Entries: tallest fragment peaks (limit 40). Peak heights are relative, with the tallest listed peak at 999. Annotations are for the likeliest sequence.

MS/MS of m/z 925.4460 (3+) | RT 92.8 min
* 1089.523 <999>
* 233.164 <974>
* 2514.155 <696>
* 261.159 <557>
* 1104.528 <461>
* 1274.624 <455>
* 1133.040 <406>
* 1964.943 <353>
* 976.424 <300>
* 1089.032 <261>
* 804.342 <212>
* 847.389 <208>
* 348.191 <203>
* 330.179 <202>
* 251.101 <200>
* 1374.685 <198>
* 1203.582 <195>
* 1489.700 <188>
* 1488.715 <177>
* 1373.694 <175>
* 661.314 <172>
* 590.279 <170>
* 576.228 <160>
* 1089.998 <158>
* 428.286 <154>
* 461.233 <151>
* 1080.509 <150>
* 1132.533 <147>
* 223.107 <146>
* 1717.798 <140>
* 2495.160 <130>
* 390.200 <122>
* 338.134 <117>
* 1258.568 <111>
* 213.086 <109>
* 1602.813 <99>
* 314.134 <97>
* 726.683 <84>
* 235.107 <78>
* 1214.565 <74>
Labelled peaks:
390.20  y3 +NEK
461.23  y4 +A
590.28  y5 +E
661.31  y6 +A
847.39  y7 +W
976.42  y8 +E
1104.53  y9 +K
1203.58  y10 +V
1274.62  y11 +A
1373.69  y12 +V
1488.72  y13 +D
1964.94  y17
1089.03  y19^2 +PD
1132.53  y20^2 +S
2514.16  y22 +SY
261.16  b2 +IF
348.19  b3 +S
1080.51  y19-17^2
330.18  b3-18
233.16  a2
213.09  internal PD
223.11  internal SY-28
235.11  internal FS
251.10  internal SY
314.13  internal PDT
338.13  internal SYS
576.23  internal PDTFD
1374.69  y12 isotope
Peptide: IFSYSPDTFDLDVAVKEWAEANEK
Est. probability: 99%
Modifications: none; Formula: C127H184N28O42; Error: +1.4 ppm; From protein: assimilatory sulfite reductase (NADPH) (SMACR_00661, A0A8S8ZWQ2); Residues: 30-53; Measured neutral mass: 2773.316 Da; Order taken from the database: I1-F2, P6-D7, T8-L11, N22-K24

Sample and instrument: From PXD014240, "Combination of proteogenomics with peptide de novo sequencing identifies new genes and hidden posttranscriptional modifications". The sample material stems from Sordaria macrospora. Conditions of this sample: strain: R19027 (wild type); genotype: wild type; genome: PRJNA391581; material: mycelium; time: 7 days; medium: BMM liquid medium; method: trypsin digestion, pH 8. For digestion, trypsin was used.